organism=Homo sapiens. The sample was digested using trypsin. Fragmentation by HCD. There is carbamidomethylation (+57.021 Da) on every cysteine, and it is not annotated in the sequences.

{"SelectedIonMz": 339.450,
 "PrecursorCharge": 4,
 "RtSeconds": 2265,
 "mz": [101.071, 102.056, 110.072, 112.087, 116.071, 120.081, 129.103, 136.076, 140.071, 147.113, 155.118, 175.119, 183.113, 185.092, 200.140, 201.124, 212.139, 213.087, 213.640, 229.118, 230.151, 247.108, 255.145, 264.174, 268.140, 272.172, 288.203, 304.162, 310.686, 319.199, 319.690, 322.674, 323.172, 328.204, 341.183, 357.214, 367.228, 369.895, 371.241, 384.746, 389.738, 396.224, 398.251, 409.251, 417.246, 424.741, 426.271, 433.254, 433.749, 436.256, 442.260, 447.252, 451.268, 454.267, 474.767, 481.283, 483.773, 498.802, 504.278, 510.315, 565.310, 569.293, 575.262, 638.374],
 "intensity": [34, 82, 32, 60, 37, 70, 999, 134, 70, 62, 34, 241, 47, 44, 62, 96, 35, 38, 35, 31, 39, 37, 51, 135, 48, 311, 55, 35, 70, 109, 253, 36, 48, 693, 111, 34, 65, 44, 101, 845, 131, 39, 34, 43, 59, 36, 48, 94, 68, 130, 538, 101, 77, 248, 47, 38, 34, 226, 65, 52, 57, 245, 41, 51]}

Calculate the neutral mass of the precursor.
1353.771 Da, from (m/z − 1.00728) × 4.

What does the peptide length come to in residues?
Its length is 11 residues.

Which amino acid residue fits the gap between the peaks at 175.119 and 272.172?
The two peaks differ by 97.053; this matches proline (P), residue mass 97.053.

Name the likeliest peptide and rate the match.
{"ETKLDLQRVPR": "confident, 99%"}

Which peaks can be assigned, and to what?
175.119 (y1) | 272.172 (y2) | 371.241 (y3) | 264.174 (y4++) | 328.204 (y5++) | 384.746 (y6++) | 442.260 (y7++) | 498.802 (y8++) | 409.251 (y10+++) | 255.145 (y2-NH3) | 510.315 (y4-NH3) | 638.374 (y5-NH3) | 319.690 (y5-NH3++) | 433.254 (y7-H2O++) | 433.749 (y7-NH3++) | 213.087 (b2-H2O) | 341.183 (b3-H2O) | 454.267 (b4-H2O) | 569.293 (b5-H2O) | 483.773 (b8-H2O++) | 102.056 (a1) | 201.124 (internal LD-CO) | 212.139 (internal TK-H2O) | 229.118 (internal LD) | 230.151 (internal TK) | 357.214 (internal KLD) | 398.251 (internal LQR) | 101.071 (imm. Q) | 112.087 (imm. R-NH3)

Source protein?
DDB1- and CUL4-associated factor 13 (DCAF13, Q9NV06), residues 16 to 26.

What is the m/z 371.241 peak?
The ion observed at m/z 371.241 is y3. It represents the last 3 residues (VPR), charge 1+.

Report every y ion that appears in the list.
y1, y2, y3, y4, y5, y6, y7, y8 and y10.